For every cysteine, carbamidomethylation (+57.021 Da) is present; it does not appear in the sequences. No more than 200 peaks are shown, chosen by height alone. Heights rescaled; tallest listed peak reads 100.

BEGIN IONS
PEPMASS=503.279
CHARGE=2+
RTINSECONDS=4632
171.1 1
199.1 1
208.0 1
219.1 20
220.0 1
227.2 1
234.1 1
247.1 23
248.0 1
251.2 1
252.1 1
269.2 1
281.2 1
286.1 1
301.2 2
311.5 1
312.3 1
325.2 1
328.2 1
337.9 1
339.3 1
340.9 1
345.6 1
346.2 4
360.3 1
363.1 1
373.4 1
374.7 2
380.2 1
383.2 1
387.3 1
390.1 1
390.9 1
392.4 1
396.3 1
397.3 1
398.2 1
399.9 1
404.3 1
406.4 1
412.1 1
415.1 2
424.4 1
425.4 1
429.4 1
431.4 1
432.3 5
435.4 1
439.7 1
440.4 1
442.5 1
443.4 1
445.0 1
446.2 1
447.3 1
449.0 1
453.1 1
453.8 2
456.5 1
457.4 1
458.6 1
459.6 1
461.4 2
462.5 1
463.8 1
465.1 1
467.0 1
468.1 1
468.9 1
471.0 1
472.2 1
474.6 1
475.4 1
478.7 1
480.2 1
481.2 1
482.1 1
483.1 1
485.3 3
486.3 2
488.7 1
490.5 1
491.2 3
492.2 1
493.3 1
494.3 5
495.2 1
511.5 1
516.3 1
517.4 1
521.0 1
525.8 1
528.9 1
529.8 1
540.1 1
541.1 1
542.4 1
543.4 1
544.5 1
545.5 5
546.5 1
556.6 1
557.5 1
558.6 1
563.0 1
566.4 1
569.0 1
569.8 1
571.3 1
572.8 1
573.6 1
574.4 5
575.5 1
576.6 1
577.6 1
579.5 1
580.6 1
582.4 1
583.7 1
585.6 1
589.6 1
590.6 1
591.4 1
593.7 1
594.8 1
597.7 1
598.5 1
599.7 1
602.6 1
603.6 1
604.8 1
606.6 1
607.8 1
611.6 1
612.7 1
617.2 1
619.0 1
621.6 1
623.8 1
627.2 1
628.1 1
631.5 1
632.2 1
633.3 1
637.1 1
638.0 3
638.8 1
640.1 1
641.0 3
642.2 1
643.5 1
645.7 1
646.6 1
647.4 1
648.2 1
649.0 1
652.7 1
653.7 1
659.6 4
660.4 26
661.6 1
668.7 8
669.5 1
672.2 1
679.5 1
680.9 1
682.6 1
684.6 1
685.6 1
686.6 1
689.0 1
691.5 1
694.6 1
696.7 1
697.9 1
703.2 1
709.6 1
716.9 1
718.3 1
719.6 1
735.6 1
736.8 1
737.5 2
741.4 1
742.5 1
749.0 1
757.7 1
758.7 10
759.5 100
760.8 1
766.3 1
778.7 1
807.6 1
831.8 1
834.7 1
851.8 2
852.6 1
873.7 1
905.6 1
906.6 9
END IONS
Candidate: VFVDLYNK(+8) - 0.99
Mods: a heavy SILAC label on K8
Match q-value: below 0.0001
Measured neutral mass: 1004.543 Da
Assignments:
432.3	y3+
545.5	y4+
660.4	y5+
759.5	y6+
906.6	y7+
247.1	b2+
346.2	b3+
461.4	b4+
574.4	b5+
219.1	a2+
462.5	b4+ 13C
546.5	y4+ 13C
575.5	b5+ 13C
661.6	y5+ 13C

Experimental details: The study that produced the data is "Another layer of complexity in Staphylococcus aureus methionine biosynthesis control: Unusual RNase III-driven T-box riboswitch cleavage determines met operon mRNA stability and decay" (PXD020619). Sample: Staphylococcus aureus subsp. aureus str. Newman. The protease here was trypsin. MS/MS fragmentation: CID. Fragment masses are of low resolution, good to about 0.5 m/z.